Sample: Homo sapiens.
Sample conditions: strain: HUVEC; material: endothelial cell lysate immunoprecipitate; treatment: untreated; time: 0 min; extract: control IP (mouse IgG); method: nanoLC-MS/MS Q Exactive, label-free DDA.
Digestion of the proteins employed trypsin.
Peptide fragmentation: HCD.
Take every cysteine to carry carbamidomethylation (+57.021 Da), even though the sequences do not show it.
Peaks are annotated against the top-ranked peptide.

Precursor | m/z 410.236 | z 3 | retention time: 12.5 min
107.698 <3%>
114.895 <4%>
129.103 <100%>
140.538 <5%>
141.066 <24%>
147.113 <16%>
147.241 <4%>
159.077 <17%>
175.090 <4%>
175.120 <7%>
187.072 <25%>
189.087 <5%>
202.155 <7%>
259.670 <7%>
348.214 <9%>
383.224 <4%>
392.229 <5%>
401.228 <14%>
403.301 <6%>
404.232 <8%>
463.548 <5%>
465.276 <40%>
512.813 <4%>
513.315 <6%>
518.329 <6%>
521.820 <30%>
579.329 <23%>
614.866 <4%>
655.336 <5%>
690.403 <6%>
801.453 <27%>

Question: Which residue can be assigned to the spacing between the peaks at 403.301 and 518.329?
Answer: The peaks are 115.028 apart, matching aspartate (D) with residue mass 115.027.

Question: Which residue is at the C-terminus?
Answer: Lysine, written K.

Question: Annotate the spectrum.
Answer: 147.113 y1 +K | 403.301 y3 +KK | 202.155 y3^2 | 518.329 y4 +D | 259.670 y4^2 | 801.453 y7 +GPE | 401.228 y7^2 | 465.276 y8^2 +K | 521.820 y9^2 +I | 348.214 y9^3 | 579.329 y10^2 +D | 187.072 b2 +AD | 129.103 y1-H2O | 392.229 y7-H2O^2 | 512.813 y9-H2O^2 | 159.077 a2 | 404.232 precursor-H2O^3

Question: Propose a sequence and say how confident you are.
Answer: ADIKGPEDKKK, probability 99%